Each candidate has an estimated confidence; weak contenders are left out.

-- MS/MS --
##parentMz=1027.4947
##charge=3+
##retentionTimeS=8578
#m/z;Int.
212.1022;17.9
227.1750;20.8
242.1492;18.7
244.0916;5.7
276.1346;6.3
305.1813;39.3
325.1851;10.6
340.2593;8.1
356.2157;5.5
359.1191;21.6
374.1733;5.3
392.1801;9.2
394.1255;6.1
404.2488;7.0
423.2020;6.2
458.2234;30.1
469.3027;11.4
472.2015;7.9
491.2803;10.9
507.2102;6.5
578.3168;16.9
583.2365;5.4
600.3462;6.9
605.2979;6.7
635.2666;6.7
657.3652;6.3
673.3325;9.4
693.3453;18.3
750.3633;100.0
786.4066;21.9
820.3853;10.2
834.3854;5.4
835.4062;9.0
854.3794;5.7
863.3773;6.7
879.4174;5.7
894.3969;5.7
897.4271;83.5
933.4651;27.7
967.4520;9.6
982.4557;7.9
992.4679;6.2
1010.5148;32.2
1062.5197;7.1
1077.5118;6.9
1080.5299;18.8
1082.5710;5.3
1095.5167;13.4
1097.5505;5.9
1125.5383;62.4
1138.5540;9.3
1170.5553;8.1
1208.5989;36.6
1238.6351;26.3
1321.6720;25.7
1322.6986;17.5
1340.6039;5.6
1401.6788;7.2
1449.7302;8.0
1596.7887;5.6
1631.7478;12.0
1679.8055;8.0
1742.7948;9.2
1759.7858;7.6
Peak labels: 305.18 -> y3, 404.25 -> y4, 491.28 -> y5, 578.32 -> y6, 693.35 -> y7, 750.36 -> y8, 897.43 -> y9, 1010.51 -> y10, 1125.54 -> y11, 1238.64 -> y12, 1401.68 -> y13, 1631.75 -> y15, 1759.79 -> y16, 227.18 -> b2, 340.26 -> b3, 469.30 -> b4, 600.35 -> b5, 657.37 -> b6, 786.41 -> b7, 933.47 -> b8, 1080.53 -> b9, 1208.60 -> b10, 1321.67 -> b11, 1449.73 -> b12, 1679.81 -> b14, 879.42 -> y9-H2O, 1742.79 -> y16-NH3, 992.47 -> y18-NH3²⁺, 1062.52 -> b9-H2O, 242.15 -> internal QI, 244.09 -> internal QD, 276.13 -> internal FQ, 356.22 -> internal LLE, 359.12 -> internal QDD, 374.17 -> internal LEM, 392.18 -> internal DYL, 394.13 -> internal DDY, 423.20 -> internal FFQ, 472.20 -> internal IQDD, 507.21 -> internal DDYL
Candidates, best first:
- ILLEMGEFFQIQDDYLDLFGDSSVTGK - high, 99%
Chemical formula: C140H210N30O46S; Monoisotopic mass: 3079.4736 Da; Error: -3.7 ppm; Bond coverage: 22 of 26; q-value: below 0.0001; Protein match: Farnesyl pyrophosphate synthase (Fdps, A0A9J7HAE3); Residues: 298-324; Species: Cricetulus griseus; Precursor neutral mass: 3079.462 Da; Stretches of unproven order: T25-K27

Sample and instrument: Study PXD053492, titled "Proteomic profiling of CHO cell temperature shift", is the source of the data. This sample is of Cricetulus griseus origin. Experimental condition: strain: CHO-K1 (monoclonal antibody producing); material: cells; medium: SFM-II; treatment: temperature shift to 31 °C. Cleaved with trypsin. Fragment spectra were generated by HCD and measured on Orbitrap Eclipse.